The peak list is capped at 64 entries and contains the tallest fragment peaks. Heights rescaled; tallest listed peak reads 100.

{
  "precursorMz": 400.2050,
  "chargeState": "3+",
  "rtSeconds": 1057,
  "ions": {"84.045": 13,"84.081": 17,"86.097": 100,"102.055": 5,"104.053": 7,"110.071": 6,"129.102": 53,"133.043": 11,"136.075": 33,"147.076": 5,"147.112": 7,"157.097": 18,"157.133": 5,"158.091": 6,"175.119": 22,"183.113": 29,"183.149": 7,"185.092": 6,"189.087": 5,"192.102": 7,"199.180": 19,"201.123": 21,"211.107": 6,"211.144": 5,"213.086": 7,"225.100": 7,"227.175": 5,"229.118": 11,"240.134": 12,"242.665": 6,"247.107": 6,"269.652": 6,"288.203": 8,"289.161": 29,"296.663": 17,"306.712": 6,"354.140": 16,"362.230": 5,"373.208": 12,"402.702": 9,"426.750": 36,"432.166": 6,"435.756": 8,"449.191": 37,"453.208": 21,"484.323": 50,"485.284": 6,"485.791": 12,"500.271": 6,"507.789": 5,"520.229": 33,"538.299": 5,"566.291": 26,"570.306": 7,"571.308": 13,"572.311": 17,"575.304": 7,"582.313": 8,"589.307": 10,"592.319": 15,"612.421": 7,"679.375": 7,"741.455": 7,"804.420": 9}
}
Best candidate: TDHVLIAC[Carbamidomethyl]GGR, 99%
Modified residues: carbamidomethylation on C8 | Elemental formula: C49H83N17O16S | Calculated mass: 1197.5924 Da | Precursor mass error: +0.6 ppm | Share of listed intensity explained: 36% | Backbone bonds with an ion: 7 of 10 | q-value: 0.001 | Neutral mass: 1197.593 Da
Matched peaks: 86.097 is immonium L/I | 110.071 is immonium H | 133.043 is immonium C(cam) | 158.091 is y1-NH3 | 175.119 is y1 | 189.087 is a2 | 225.100 is y4 2+ | 289.161 is y3 | 354.140 is b3 | 432.166 is y4-NH3 | 449.191 is y4 | 453.208 is b4 | 520.229 is y5 | 538.299 is a5 | 566.291 is b5 | 679.375 is b6

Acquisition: The biological source of the sample is Nezara viridula. Experimental condition: material: salivary glands; sex and stage: mature female; extract: soluble protein extract, trypsin digest. The protease used was trypsin. The instrument in this experiment was Q Exactive Plus.